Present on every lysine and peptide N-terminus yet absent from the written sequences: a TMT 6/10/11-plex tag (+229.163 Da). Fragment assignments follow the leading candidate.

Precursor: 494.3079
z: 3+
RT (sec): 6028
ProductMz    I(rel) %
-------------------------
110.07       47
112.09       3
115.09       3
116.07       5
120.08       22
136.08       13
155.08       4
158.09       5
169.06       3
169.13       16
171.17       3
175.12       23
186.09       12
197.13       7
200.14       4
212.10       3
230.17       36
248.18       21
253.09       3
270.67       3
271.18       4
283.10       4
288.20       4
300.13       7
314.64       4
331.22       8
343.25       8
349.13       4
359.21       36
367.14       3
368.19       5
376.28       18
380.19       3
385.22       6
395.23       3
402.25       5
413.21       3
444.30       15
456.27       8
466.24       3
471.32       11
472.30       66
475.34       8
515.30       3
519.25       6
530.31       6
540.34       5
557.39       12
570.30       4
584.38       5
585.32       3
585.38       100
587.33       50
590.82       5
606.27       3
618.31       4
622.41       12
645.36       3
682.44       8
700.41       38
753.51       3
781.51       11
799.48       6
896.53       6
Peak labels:
112.09	imm(R-NH3)
158.09	y1-NH3
169.13	int. PV-CO
175.12	y1
186.09	int. GQ
197.13	int. PV
230.17	cleaved tag
271.18	y2-NH3
288.20	y2
300.13	int. GQN
331.22	a1
359.21	b1
385.22	y3-NH3
402.25	y3
413.21	int. IGQN
444.30	a2
472.30	b2
530.31	y4
557.39	a3
570.30	y5-NH3
585.38	b3
587.33	y5
682.44	b4
700.41	y6
753.51	a5
781.51	b5
799.48	y7
896.53	y8
Proposed sequence: ELLPVIGQNLR
Certainty: confident, 99%
Modifications: only the fixed ones
Chemical formula: C64[13C]4H118N17[15N]O18
Matched intensity: 66%
Bonds covered: 10 of 10
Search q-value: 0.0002
Order taken from the database: none

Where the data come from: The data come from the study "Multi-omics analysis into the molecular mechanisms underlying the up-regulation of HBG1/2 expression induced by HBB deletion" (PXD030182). The material is from Homo sapiens. Cleaved with trypsin. MS instrument: LTQ Orbitrap | fragmentation: HCD.